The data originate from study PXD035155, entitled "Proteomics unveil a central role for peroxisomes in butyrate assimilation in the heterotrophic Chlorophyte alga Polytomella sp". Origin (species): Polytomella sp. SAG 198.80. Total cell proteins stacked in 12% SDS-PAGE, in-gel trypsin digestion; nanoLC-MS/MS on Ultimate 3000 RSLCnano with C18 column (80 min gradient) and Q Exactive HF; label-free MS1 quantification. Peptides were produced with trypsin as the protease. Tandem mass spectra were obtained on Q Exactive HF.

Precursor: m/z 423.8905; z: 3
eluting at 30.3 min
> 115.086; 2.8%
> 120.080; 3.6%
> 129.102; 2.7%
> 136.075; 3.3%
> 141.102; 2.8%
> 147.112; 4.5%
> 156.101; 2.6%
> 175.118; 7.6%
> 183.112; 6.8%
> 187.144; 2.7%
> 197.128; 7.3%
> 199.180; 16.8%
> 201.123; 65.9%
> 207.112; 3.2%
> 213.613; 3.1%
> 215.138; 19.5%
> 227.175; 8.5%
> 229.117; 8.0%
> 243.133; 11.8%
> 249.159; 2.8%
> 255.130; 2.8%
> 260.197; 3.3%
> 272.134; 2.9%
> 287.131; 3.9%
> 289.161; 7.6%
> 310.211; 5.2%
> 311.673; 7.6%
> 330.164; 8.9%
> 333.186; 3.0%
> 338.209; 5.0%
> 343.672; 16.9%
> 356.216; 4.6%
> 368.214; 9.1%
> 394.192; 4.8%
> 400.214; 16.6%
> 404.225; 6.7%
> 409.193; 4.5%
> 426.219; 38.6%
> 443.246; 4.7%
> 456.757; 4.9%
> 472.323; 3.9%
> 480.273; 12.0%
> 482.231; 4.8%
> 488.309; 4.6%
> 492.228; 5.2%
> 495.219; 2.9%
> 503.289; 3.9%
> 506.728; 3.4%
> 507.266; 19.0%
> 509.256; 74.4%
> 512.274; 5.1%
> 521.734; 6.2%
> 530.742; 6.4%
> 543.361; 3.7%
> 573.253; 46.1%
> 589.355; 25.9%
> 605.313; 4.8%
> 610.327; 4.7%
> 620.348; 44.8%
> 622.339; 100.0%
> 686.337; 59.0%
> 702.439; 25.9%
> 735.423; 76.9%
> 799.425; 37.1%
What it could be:
1) DLELLLM(ox)HNR (confidence 99%)
PTMs: oxidation on M7 | Molecular formula: C54H92N16O17S | Calculated mass: 1268.6547 Da | Precursor mass error: -4.0 ppm | Intensity explained: 66% | Backbone bonds with an ion: 8 of 9 | Measured neutral mass: 1268.650 Da | Residues whose order the peaks leave open: D1-L2
What each peak is:
175.12,y1
201.12,a2
213.61,y3(2+)
229.12,b2
255.13,y4-CH4SO(2+)
272.13,y2-NH3
287.13,y4(2+)
289.16,y2
311.67,y5-CH4SO(2+)
330.16,a3
338.21,internal-LEL-H2O
343.67,y5(2+)
356.22,internal-LEL
368.21,y6-CH4SO(2+)
400.21,y6(2+)
409.19,y3-NH3
426.22,y3
456.76,y7(2+)
509.26,y4-CH4SO
512.27,y8-H2O(2+)
573.25,y4
622.34,y5-CH4SO
686.34,y5
735.42,y6-CH4SO
799.43,y6